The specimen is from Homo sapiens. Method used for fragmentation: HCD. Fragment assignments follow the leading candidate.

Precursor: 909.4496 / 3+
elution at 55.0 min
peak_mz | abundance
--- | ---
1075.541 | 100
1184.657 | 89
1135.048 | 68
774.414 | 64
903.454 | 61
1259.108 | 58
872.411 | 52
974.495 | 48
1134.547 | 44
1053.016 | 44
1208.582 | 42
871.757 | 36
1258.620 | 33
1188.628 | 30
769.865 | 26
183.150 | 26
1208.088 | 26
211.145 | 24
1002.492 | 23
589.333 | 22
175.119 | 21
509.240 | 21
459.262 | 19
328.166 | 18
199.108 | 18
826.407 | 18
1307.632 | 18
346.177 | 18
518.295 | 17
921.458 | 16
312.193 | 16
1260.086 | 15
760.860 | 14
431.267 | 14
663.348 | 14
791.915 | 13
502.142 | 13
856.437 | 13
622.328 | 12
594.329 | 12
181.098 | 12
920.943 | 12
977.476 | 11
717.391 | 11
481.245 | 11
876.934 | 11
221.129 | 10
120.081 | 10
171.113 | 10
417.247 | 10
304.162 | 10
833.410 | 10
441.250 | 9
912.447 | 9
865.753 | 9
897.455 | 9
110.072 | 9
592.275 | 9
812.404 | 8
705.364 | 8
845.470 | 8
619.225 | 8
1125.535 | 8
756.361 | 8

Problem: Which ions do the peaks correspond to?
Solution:
175.119: y1
304.162: y2
417.247: y3
518.295: y4
589.333: y5
717.391: y6
774.414: y7
903.454: y8
974.495: y9
1075.541: y10
1188.628: y11
663.348: y12++
791.915: y15++
856.437: y16++
1002.492: y18++
1053.016: y19++
1134.547: y20++
1208.088: y21++
871.757: y23+++
211.145: b2
312.193: b3
459.262: b4
622.328: b5
769.865: b13++
826.407: b14++
876.934: b15++
912.447: b16++
1125.535: y20-H2O++
441.250: b4-H2O
705.364: b6-H2O
760.860: b13-H2O++
183.150: a2
431.267: a4
594.329: a5
171.113: int. GL
181.098: int. PT-H2O
199.108: int. PT
328.166: int. PTF-H2O
346.177: int. PTF
509.240: int. PTFY
110.072: H immonium
120.081: F immonium
1135.048: y20++ iso1
1208.582: y21++ iso1

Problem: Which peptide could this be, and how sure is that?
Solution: IPTFYTYEEGLSHLTAEGQATLER [99%]